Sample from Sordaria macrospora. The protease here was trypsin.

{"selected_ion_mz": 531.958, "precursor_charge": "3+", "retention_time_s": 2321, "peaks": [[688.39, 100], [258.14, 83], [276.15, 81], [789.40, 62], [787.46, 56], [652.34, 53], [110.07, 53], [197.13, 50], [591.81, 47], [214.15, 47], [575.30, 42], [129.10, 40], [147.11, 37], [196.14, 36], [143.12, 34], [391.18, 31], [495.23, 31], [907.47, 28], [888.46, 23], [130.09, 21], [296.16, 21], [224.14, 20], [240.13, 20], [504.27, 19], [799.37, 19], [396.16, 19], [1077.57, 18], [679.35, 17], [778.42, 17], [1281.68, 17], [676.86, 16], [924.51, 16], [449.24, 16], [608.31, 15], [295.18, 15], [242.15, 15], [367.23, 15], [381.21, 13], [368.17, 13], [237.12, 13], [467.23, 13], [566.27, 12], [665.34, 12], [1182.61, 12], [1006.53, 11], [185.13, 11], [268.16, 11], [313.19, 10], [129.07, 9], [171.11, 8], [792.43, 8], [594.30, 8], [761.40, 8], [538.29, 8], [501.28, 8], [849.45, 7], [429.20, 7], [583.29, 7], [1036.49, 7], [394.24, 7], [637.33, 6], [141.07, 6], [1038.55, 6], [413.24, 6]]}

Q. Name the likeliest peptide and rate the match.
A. QLAVGSNHVLALDEK
How sure: secure
Not ruled out: nothing close

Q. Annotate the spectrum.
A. [(129.10, "y1-H2O"), (130.09, "y1-NH3"), (143.12, "int AV-CO"), (147.11, "y1"), (171.11, "int AV"), (185.13, "int LA"), (214.15, "a2"), (224.14, "b2-H2O"), (242.15, "b2"), (258.14, "y2-H2O"), (276.15, "y2"), (295.18, "b3-H2O"), (296.16, "b3-NH3"), (313.19, "b3"), (391.18, "y3"), (394.24, "b4-H2O"), (396.16, "int GSNH"), (413.24, "int LALD"), (429.20, "int ALDE"), (501.28, "b10-H2O^2"), (504.27, "y4"), (575.30, "y5"), (583.29, "y11-NH3^2"), (591.81, "y11^2"), (652.34, "b7-H2O"), (676.86, "y13^2"), (688.39, "y6"), (787.46, "y7"), (789.40, "b8-H2O"), (888.46, "b9-H2O"), (924.51, "y8"), (1038.55, "y9"), (1182.61, "y11"), (1281.68, "y12")]